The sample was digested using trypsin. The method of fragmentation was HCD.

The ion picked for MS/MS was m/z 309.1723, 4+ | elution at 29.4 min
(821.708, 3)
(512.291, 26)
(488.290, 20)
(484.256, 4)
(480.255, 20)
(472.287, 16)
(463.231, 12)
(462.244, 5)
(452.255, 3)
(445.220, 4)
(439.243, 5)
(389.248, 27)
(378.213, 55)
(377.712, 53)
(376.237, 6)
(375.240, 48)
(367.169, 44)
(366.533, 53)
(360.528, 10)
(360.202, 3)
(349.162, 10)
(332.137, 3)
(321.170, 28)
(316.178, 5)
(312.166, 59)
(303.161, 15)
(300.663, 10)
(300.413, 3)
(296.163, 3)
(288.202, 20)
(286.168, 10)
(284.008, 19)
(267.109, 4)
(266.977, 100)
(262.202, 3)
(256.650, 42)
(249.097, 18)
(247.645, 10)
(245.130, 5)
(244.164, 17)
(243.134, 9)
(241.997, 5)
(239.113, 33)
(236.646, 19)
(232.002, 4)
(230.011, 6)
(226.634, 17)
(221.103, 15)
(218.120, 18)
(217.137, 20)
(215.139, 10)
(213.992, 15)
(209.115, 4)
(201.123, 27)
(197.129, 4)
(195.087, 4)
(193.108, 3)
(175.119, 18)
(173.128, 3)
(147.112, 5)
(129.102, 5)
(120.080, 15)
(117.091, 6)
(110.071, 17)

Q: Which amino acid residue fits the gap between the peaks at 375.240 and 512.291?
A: The separation is 137.051, consistent with histidine (H) at residue mass 137.059.

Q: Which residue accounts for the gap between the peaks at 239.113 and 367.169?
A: Here the gap is 128.056, a match for glutamine (Q) with its residue mass of 128.059.

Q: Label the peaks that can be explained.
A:
110.071  imm H
173.128  internal-SL-CO
175.119  y1
201.123  internal-SL
215.139  internal-LE-CO
221.103  b2-H2O
239.113  b2
243.134  internal-LE
247.645  y4-H2O++
249.097  internal-EH-H2O
256.650  y4++
267.109  internal-EH
288.202  y2
312.166  y5-H2O++
321.170  y5++
349.162  b3-H2O
367.169  b3
375.240  y3
377.712  y6++
378.213  y9+++
462.244  b4-H2O
463.231  b4-NH3
480.255  b4
512.291  y4

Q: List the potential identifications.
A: THQLLEHSLR
How sure: confident
Competing matches: -